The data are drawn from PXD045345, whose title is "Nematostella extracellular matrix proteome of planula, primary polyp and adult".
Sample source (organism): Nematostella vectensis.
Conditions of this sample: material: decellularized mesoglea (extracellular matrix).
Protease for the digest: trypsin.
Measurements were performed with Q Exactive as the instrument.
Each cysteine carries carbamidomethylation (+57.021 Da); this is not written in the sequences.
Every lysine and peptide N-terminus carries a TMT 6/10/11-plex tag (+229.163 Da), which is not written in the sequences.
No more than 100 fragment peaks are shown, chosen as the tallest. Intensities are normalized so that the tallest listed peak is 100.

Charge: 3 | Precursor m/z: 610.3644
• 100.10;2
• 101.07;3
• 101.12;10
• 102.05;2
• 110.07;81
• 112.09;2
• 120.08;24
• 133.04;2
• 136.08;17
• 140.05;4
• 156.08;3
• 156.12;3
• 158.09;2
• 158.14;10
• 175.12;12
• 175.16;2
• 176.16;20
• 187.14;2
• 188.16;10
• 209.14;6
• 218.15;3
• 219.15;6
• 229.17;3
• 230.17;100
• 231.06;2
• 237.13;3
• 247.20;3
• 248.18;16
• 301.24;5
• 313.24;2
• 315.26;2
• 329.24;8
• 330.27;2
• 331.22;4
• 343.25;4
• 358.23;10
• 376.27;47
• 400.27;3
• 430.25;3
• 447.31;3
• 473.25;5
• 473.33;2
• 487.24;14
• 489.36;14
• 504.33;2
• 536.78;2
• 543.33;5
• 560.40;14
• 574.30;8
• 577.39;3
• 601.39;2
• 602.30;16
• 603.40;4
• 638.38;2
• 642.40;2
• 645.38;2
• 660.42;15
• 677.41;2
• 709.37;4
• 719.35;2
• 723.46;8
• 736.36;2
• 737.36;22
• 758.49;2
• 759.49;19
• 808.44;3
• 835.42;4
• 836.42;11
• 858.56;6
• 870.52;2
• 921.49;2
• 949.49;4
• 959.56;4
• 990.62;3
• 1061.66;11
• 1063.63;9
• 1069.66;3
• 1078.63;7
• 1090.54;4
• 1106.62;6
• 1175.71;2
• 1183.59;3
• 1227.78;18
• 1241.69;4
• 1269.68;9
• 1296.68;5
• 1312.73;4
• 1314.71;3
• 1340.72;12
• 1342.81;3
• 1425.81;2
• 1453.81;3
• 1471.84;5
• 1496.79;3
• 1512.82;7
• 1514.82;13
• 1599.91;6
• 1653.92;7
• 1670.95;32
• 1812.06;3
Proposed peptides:
* QEDKFYAIK 0.99
Mods: only the fixed ones
Error: +0.6 ppm
Explained intensity: 41%
Backbone bonds with an ion: 8 of 8
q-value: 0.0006
Protein match: Uncharacterized protein (NEMVEDRAFT_v1g115630, A7SEW2)
Protein positions: 95-103
Order not shown by the fragments: none
Marked peaks: 376.27 (y1), 489.36 (y2), 560.40 (y3), 723.46 (y4), 870.52 (y5), 1227.78 (y6), 1342.81 (y7), 1471.84 (y8), 358.23 (b1), 602.30 (b3), 959.56 (b4), 1106.62 (b5), 1269.68 (b6), 1340.72 (b7), 1453.81 (b8), 574.30 (a3), 1078.63 (a5), 1241.69 (a6), 1312.73 (a7), 1425.81 (a8), 101.07 (immonium Q), 102.05 (immonium E), 120.08 (immonium F), 136.08 (immonium Y), 230.17 (intact tag)